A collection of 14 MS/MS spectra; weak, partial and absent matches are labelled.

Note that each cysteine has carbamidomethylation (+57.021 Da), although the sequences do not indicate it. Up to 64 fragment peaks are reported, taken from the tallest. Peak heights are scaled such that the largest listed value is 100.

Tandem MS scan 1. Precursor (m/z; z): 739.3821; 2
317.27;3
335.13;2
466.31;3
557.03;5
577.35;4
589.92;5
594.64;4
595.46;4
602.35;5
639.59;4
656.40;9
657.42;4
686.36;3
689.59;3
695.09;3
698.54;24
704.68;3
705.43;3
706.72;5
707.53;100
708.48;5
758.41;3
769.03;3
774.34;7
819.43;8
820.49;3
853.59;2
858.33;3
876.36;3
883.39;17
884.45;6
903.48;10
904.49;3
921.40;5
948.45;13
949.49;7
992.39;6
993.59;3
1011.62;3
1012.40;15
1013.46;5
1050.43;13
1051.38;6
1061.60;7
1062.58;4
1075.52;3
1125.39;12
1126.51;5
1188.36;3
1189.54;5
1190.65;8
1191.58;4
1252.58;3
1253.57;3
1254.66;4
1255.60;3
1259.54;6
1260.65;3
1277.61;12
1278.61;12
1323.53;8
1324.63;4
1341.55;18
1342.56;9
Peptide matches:
  K(+8)SEIEYYAM(ox)LAK(+8) (near certain, 99%)
Mods: a heavy SILAC label on K1, oxidation on M9 and a heavy SILAC label on K12 | Theoretical neutral mass: 1476.7505 Da | Protein match: Large ribosomal subunit protein eL30 (RPL30, P62888) | Residues the ladder does not order: M9-L10, A11-K12
Fragment annotation:
b3-18 335.13
b4 466.31
b5-18 577.35
b6 758.41
y7 883.39
y7 isotope 884.45
b7-18 903.48
b7-18 isotope 904.49
b7 921.40
b8 992.39
y8 1012.40
y8 isotope 1013.46
y9 1125.39
y9 isotope 1126.51
b10 1252.58
y10 1254.66
y10 isotope 1255.60
y11 1341.55
y11 isotope 1342.56

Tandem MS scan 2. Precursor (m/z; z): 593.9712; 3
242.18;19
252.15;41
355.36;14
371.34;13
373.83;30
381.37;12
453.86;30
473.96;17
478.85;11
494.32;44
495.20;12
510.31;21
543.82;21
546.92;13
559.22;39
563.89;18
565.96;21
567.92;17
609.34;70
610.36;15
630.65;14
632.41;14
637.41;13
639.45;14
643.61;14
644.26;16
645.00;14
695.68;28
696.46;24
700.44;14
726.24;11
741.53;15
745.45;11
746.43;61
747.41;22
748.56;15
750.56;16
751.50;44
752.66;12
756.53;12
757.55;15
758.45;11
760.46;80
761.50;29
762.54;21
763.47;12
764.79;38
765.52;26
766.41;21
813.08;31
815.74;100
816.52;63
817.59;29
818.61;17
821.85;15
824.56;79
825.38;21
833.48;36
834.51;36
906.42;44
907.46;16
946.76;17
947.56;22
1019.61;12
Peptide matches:
  K(+4)QELEEICHDLEAR(+6) (near certain, 99%)
Mods: a SILAC label on K1 and a heavy SILAC label on R14 | Theoretical neutral mass: 1778.8866 Da | Protein match: Myosin-9 (MYH9, P35579) | Residues the ladder does not order: E3-L4, A13-R14
Fragment annotation:
y2 252.15
y6^2+ 373.83
b6^2+ or y3 381.37
y7^2+ 453.86
y4 494.32
y4 isotope 495.20
y8^2+ or b12^3+ 510.31
y5 609.34
y5 isotope 610.36
b5 632.41
y10^2+ 639.45
b11^2+ 700.44
y6 746.43
y6 isotope 747.41
y12^2+ 760.46
b12^2+ 764.79
y13^2+ 824.56
y7 906.42
y7 isotope 907.46
y8 1019.61

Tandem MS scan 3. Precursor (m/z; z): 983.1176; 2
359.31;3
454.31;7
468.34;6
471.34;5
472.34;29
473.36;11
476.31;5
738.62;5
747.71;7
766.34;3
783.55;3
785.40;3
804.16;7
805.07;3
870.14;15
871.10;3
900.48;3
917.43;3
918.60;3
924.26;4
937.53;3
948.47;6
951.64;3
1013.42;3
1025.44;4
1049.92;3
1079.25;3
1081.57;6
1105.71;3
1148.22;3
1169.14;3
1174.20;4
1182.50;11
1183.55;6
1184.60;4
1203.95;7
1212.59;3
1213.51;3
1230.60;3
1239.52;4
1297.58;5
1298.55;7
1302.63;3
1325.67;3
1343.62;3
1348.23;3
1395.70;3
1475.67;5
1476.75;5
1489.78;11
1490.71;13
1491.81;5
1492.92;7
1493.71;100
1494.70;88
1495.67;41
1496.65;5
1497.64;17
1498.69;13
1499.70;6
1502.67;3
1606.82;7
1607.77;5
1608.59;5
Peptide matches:
  LLK(+4)IPVDTYNNILTVLK(+4) (near certain, 98%)
Mods: a SILAC label on K3 and a SILAC label on K17 | Theoretical neutral mass: 1964.2162 Da | Protein match: Vacuolar protein sorting-associated protein 35 (VPS35, Q96QK1) | Residues the ladder does not order: P5-V6, N10-K17
Fragment annotation:
b3 359.31
b4-18 454.31
b4 472.34
b4 isotope 473.36
b7-17 766.34
b7 783.55
y15^2+ 870.14
y8-18 900.48
y8 918.60
y9 1081.57
y10 1182.50
y10 isotope 1183.55
y11 1297.58
y13-18 1475.67
y13 1493.71
y13 isotope 1494.70
y14 1606.82
y14 isotope 1607.77

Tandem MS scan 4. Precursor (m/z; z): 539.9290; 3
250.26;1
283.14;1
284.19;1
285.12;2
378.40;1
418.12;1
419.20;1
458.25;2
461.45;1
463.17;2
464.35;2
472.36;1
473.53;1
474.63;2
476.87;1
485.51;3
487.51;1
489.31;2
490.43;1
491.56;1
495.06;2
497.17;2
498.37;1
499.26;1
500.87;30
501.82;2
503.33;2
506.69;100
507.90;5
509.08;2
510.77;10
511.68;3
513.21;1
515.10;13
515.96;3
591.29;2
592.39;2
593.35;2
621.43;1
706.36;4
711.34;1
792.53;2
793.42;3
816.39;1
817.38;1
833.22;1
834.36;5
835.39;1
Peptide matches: none found

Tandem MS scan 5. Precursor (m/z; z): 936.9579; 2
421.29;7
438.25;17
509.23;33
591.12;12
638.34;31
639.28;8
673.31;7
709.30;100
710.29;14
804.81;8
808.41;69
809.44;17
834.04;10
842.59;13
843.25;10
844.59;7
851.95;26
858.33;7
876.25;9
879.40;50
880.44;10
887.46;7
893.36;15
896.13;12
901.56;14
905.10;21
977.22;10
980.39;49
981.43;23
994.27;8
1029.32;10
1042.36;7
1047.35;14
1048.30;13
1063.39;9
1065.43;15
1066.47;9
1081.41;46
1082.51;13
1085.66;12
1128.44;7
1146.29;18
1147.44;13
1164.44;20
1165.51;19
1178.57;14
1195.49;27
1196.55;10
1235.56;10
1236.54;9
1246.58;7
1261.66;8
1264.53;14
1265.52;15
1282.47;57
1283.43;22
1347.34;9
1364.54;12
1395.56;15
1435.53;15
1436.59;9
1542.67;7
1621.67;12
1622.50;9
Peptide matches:
  AVCM(ox)LSNTTAVAEAWAR(+6) (near certain, 99%)
Mods: oxidation on M4 and a heavy SILAC label on R17 | Theoretical neutral mass: 1871.8965 Da | Protein match: Tubulin alpha-1C chain (TUBA1C, Q9BQE3) | Residues the ladder does not order: A16-R17
Fragment annotation:
y3-17 421.29
y3 438.25
y4 509.23
b5 591.12
y5 638.34
y5 isotope 639.28
y6 709.30
y6 isotope 710.29
y7 808.41
y7 isotope 809.44
y15^2+ 851.95
b8-17 876.25
y8 879.40
y8 isotope 880.44
b8 893.36
y16^2+ 901.56
b9-17 977.22
y9 980.39
y9 isotope 981.43
b9 994.27
b10-18 1047.35
y10-18 1063.39
b10 1065.43
b10 isotope 1066.47
y10 1081.41
y10 isotope 1082.51
b11 1164.44
y11-17 1178.57
y11 1195.49
y11 isotope 1196.55
b12 1235.56
b12 isotope 1236.54
y12-18 1264.53
y12-17 1265.52
y12 1282.47
y12 isotope 1283.43
b13 1364.54
y13 1395.56
b14 1435.53
b14 isotope 1436.59
y14 1542.67
b15 1621.67
b15 isotope 1622.50

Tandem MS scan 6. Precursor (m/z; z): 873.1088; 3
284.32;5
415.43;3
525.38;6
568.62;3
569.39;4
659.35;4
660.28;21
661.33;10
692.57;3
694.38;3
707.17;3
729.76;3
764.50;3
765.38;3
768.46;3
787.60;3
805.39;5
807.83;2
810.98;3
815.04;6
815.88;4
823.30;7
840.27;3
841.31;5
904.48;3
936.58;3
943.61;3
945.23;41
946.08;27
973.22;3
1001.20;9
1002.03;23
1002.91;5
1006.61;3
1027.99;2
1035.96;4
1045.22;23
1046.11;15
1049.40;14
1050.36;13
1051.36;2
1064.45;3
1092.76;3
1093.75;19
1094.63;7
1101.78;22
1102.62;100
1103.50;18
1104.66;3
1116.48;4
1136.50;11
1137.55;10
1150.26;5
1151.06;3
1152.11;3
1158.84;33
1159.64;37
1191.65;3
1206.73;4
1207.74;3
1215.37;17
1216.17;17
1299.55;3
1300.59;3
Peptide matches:
  STLINSLFLTDLYSPEYPGPSHR(+10) (near certain, 99%)
Mods: a heavy SILAC label on R23 | Theoretical neutral mass: 2616.3099 Da | Protein match: Septin-7 (SEPTIN7, Q16181) | Residues the ladder does not order: S1-T2, F8-L9, D11-L12, P15-E16, G19-R23
Fragment annotation:
y6 660.28
y6 isotope 661.33
y13^2+ 764.50
y7-18 805.39
y14^2+ 815.04
y7 823.30
y16^2+ 945.23
y17^2+ 1001.20
b18^2+ 1027.99
y18^2+ 1045.22
y9 1049.40
y19^2+ 1101.78
y10 1136.50
y10 isotope 1137.55
y20^2+ 1158.84
y21^2+ 1215.37
y11 1299.55

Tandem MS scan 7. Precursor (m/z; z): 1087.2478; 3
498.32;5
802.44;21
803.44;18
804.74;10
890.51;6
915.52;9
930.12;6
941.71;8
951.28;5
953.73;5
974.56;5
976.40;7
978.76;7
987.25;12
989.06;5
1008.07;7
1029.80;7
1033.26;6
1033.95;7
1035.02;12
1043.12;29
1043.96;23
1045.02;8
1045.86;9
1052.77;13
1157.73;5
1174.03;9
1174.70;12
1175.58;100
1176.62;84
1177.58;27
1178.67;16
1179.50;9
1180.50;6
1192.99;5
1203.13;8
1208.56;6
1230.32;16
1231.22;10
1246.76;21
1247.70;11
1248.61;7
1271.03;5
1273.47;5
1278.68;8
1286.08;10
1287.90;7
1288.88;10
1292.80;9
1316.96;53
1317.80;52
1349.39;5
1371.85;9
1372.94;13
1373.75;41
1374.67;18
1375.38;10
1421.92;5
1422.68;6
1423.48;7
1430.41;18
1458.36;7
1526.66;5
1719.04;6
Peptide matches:
  MAAQIIGNM(ox)YSLTDQK(+4)DLAPYLPSVTPGLK(+4) (very likely, 90%)
Mods: oxidation on M9, a SILAC label on K16 and a SILAC label on K30 | Theoretical neutral mass: 3258.7120 Da | Protein match: Stalled ribosome sensor GCN1 (GCN1, Q92616) | Residues the ladder does not order: M1-Q4, G7-L12, T13-L18, P20-Y21, P23-T26, P27-K30
Fragment annotation:
b5-17 498.32
y8 802.44
y9 915.52
y26^3+ 953.73
y18^2+ 976.40
b19-18^2+ 1033.95
b19^2+ 1043.12
y11 1175.58
y11 isotope 1176.62
y12 1246.76
y12 isotope 1247.70
y24^2+ 1316.96
y25^2+ 1372.94
b26^2+ 1421.92

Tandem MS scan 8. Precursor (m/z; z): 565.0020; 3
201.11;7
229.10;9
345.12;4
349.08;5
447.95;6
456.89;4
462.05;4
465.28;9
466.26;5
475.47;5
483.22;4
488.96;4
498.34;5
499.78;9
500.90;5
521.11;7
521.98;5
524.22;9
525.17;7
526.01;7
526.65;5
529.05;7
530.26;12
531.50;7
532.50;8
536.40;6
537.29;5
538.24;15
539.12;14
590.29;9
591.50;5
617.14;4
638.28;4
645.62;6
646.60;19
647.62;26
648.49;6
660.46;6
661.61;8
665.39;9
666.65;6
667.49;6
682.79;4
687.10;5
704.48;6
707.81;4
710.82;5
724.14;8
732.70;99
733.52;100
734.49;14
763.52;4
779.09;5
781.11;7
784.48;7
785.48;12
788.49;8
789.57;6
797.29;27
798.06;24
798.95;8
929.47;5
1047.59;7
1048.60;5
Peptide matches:
  VEGDLK(+4)GPEVDIK(+4)GPK(+4) (long shot, 35%)
  VEGDLK(+4)GPEVDLK(+4)GPK(+4) (long shot, 35%)
Fragment annotation, taking the likeliest candidate:
b2 229.10
b9^2+ 465.28
y10^2+ 524.22
y11^2+ 590.29
y6 665.39
y13^2+ 704.48
y14^2+ 732.70
y15^2+ 797.29
b9 929.47
y10 1047.59
y10 isotope 1048.60

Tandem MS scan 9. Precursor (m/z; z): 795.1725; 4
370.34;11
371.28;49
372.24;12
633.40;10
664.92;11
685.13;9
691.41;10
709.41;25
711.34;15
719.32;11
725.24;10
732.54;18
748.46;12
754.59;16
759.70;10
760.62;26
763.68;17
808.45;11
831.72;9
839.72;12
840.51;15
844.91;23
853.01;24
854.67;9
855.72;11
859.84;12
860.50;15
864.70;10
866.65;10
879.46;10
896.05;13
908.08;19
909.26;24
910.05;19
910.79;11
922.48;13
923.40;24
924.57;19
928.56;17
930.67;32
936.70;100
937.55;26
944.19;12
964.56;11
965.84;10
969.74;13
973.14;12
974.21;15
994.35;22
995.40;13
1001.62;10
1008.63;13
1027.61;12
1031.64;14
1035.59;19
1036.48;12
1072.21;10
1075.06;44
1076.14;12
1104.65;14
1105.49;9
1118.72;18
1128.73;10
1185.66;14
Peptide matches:
  TGLSQLHNALNDVK(+8)DIQQSLADVSK(+8)DWR(+10) (near certain, 99%)
Mods: a heavy SILAC label on K14, a heavy SILAC label on K25 and a heavy SILAC label on R28 | Theoretical neutral mass: 3176.6425 Da | Protein match: Exocyst complex component 3 (EXOC3, O60645) | Residues the ladder does not order: T1-A9, N11-V13, K14-I16, Q18-A21, S24-D26, W27-R28
Fragment annotation:
y2 371.28
y2 isotope 372.24
y5-18 or b19^3+ 691.41
y5 709.41
y6 808.45
b16^2+ 864.70
y15^2+ 908.08
b9 922.48
y7 923.40
b17^2+ 928.56
b26^3+ 936.70
b10 1035.59
b10 isotope 1036.48
y18^2+ 1072.21
y19^2+ 1128.73
b22^2+ 1185.66

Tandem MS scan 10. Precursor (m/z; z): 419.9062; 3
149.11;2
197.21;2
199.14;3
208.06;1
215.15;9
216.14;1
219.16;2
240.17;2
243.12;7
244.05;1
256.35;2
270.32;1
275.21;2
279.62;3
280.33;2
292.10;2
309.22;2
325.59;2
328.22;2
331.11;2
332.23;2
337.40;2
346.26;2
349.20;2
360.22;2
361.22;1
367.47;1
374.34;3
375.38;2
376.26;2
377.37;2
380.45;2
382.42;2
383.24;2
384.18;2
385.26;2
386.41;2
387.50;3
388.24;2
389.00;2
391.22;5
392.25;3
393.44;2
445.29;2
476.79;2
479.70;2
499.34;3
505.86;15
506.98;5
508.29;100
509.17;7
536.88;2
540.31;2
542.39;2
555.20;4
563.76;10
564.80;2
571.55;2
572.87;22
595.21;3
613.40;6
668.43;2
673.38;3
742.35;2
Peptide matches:
  LEGGEVDLK(+8)GPK(+8) (near certain, 99%)
Mods: a heavy SILAC label on K9 and a heavy SILAC label on K12 | Theoretical neutral mass: 1256.6947 Da | Protein match: Neuroblast differentiation-associated protein AHNAK (AHNAK, Q09666) | Residues the ladder does not order: G3-V6, D7-K12
Fragment annotation:
a2 215.15
b2 243.12
y10^2+ 508.29
y11-18^2+ 563.76
y11^2+ 572.87
y6 673.38

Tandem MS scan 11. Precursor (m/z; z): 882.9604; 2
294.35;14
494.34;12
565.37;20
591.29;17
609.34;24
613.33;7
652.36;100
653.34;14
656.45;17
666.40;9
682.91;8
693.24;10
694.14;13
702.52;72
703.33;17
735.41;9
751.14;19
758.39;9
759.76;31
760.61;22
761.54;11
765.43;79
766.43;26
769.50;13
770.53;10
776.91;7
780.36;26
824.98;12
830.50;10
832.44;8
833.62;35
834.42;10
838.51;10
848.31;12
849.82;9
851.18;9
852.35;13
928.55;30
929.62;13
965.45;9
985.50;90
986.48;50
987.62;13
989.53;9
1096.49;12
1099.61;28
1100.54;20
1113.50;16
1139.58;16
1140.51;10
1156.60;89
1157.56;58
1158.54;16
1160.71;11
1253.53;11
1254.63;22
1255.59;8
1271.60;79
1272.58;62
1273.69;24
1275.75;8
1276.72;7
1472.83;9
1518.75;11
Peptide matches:
  VFDK(+4)DGNGYISAAELR(+6) (near certain, 99%)
Mods: a SILAC label on K4 and a heavy SILAC label on R16 | Theoretical neutral mass: 1763.9087 Da | Protein match: Calmodulin-1 (CALM1, P0DP23) | Residues the ladder does not order: A12-E14, L15-R16
Fragment annotation:
y2 294.35
y4 or b4 494.34
y5 565.37
b5-18 591.29
b5 609.34
y6 652.36
y6 isotope 653.34
b6 666.40
y13^2+ 702.52
y14^2+ 759.76
y7 765.43
y7 isotope 766.43
b7 780.36
y15^2+ 833.62
y8 928.55
y8 isotope 929.62
y9 985.50
y9 isotope 986.48
b10-17 1096.49
y10 1099.61
y10 isotope 1100.54
b10 1113.50
y11-17 1139.58
y11-17 isotope 1140.51
y11 1156.60
y11 isotope 1157.56
b12-18 or y12-18 1253.53
y12-17 or b12-17 1254.63
y12 1271.60
y12 isotope 1272.58
y14 1518.75

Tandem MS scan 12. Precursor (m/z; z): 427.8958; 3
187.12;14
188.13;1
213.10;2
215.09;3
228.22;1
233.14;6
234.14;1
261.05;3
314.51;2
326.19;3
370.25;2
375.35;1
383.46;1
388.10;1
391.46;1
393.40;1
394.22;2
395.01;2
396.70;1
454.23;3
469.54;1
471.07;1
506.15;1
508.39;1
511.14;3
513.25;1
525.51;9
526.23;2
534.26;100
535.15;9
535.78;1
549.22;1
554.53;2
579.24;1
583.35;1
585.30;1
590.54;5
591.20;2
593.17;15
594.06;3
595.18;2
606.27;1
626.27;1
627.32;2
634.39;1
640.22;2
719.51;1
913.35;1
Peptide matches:
  TICSSVDK(+8)LDK(+8) (near certain, 99%)
Mods: a heavy SILAC label on K8 and a heavy SILAC label on K11 | Theoretical neutral mass: 1280.6617 Da | Protein match: Histidine--tRNA ligase, cytoplasmic (HARS1, P12081) | Residues the ladder does not order: S4-K11
Fragment annotation:
a2 187.12
b2 215.09
y10^3+ 394.22
y8^2+ 454.23
y9-18^2+ 525.51
y9^2+ 534.26
y10^2+ 591.20

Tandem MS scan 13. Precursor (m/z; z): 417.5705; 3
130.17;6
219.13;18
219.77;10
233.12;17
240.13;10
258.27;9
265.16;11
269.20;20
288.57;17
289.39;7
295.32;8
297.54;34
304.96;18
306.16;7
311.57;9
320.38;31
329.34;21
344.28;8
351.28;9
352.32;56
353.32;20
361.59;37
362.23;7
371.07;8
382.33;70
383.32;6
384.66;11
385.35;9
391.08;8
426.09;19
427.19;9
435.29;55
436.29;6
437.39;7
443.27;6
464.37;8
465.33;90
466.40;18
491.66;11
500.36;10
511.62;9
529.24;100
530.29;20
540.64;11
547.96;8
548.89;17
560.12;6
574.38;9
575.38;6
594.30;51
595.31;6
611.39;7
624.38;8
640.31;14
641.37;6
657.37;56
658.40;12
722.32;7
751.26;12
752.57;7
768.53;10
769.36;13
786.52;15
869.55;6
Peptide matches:
  R(+10)QGLEQFINK(+8) (near certain, 99%)
Mods: a heavy SILAC label on R1 and a heavy SILAC label on K10 | Theoretical neutral mass: 1249.6898 Da | Protein match: Sorting nexin-12 (SNX12, Q9UMY4) | Residues the ladder does not order: R1-Q2
Fragment annotation:
b4^2+ 233.12
y4^2+ 265.16
y2 269.20
b2 295.32
b5^2+ 297.54
y5^2+ 329.34
b3 352.32
b3 isotope 353.32
b6^2+ 361.59
y3 382.33
y3 isotope 383.32
b7^2+ 435.29
a4 437.39
b4 465.33
b4 isotope 466.40
b8^2+ 491.66
y4 529.24
y4 isotope 530.29
b9^2+ 548.89
b5 594.30
b5 isotope 595.31
y5 657.37
y5 isotope 658.40
b6 722.32
y6 786.52
b7 869.55

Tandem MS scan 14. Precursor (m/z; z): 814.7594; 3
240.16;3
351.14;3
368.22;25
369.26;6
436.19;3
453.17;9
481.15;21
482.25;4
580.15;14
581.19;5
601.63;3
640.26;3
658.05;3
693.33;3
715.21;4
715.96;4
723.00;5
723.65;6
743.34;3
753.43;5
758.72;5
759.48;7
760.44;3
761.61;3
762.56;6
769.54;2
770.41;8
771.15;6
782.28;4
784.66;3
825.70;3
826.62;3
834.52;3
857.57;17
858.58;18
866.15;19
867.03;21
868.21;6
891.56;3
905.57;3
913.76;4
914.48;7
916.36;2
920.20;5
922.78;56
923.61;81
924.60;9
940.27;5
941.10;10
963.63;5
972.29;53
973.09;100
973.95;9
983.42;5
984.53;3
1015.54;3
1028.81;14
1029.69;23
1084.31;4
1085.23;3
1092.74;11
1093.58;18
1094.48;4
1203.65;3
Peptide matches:
  EQQIVIQSSGGLSK(+4)DDIENM(ox)VK(+4) (near certain, 99%)
Mods: a SILAC label on K14, oxidation on M20 and a SILAC label on K22 | Theoretical neutral mass: 2441.2559 Da | Protein match: Stress-70 protein, mitochondrial (HSPA9, P38646) | Residues the ladder does not order: E1-Q2, Q7-K14, E18-K22
Fragment annotation:
b2-18 240.16
b3-18 368.22
b3-18 isotope 369.26
b4-18 481.15
b5-18 580.15
y5 640.26
b6-18 693.33
y6 753.43
y16-18^2+ 857.57
y16^2+ 866.15
y17^2+ 922.78
y18^2+ 972.29
y8 983.42
y8 isotope 984.53
y19^2+ 1028.81
y20^2+ 1093.58

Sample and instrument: The biological source of the sample is Homo sapiens. Experimental condition: strain: RPE-1; material: cell lysate; extract: GFP nanotrap immunoprecipitation; silac channels: GFP (light), GFP-SNX3 (medium), GFP-SNX12 (heavy). Proteins were digested with trypsin. Acquired on LTQ Orbitrap Velos with CID. Fragment tolerance: 0.5 m/z.